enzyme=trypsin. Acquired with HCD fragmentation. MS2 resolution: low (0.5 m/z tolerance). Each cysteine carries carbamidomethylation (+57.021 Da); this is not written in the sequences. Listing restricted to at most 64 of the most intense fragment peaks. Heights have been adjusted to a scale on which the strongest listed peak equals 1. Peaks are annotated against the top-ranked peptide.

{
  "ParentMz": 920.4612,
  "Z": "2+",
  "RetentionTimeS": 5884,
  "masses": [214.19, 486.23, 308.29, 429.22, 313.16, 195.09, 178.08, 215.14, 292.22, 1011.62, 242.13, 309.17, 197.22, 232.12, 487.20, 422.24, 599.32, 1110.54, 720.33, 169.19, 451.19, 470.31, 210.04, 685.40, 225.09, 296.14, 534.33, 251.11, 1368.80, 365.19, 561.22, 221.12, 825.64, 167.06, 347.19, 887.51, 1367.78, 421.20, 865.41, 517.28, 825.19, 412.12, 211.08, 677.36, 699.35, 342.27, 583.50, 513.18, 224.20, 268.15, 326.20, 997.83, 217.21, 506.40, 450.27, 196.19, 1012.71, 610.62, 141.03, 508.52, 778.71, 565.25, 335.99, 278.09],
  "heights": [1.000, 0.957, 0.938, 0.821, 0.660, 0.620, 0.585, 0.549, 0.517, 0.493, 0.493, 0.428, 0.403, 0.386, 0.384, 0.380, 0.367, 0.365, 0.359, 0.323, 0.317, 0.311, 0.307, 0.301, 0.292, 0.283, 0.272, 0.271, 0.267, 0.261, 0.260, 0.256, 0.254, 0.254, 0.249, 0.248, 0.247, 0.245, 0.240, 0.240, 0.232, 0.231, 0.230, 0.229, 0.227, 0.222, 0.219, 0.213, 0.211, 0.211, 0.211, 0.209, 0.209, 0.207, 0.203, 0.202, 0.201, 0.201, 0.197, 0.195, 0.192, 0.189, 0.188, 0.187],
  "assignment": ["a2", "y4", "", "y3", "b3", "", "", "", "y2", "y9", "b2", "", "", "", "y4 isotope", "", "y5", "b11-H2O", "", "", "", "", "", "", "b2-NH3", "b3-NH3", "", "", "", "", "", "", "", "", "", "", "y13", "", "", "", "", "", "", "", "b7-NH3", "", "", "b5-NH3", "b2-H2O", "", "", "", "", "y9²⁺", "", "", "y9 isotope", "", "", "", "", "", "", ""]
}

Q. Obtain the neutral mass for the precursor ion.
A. In daltons, 1838.908, from (m/z − 1.00728) × 2.

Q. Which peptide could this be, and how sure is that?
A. QLACGEGLADLIIGHLC
Certainty: 99%